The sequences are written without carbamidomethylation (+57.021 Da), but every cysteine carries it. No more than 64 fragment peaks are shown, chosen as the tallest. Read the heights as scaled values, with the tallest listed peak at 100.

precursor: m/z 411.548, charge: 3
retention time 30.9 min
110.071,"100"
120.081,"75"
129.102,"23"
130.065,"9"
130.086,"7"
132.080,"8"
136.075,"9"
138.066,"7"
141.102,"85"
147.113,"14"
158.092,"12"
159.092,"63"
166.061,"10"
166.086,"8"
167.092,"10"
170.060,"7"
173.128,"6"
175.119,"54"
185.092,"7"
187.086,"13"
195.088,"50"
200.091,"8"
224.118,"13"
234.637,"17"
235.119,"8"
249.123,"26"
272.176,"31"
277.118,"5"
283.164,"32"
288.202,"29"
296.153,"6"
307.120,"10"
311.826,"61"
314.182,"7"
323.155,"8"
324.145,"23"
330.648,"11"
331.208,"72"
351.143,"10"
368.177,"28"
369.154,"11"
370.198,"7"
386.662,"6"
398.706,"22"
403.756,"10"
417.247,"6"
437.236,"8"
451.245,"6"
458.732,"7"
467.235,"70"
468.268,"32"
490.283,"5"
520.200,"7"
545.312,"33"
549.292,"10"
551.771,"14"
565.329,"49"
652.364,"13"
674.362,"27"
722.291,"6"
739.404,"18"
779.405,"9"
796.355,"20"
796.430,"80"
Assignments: 175.119 y1 +R, 331.208 y3 +GV, 468.268 y4 +H, 234.637 y4^2, 283.164 y5^2 +P, 370.198 y7^2 +SS, 398.706 y8^2 +G, 467.235 y9^2 +H, 311.826 y9^3, 158.092 y1-NH3, 314.182 y3-NH3, 451.245 y4-NH3, 272.176 a2, 167.092 internal-HG-CO, 185.092 internal-SP, 195.088 internal-HG, 235.119 internal-PH, 296.153 internal-WH-CO, 324.145 internal-WH, 369.154 internal-HGSS, 110.071 imm(H), 159.092 imm(W)
Shortlist: {"IWHGSSPHGVR": "99%"}
Modifications: none; Elemental formula: C55H81N19O14; Calculated mass: 1231.6210 Da; Protein's organism: Homo sapiens; Residues the ladder does not order: I1-W2, G9-V10

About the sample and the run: Sample origin: Homo sapiens. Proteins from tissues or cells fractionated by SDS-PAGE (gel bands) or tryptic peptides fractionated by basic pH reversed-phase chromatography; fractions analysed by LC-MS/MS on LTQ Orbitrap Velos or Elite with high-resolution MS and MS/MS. Experimental condition: clinical group: histologically normal; time: adult; material: adrenal gland; extract: SDS-PAGE gel protein fractionation; method: gel fractionation, LTQ Orbitrap Elite; fraction: 02. Fragmentation type: HCD.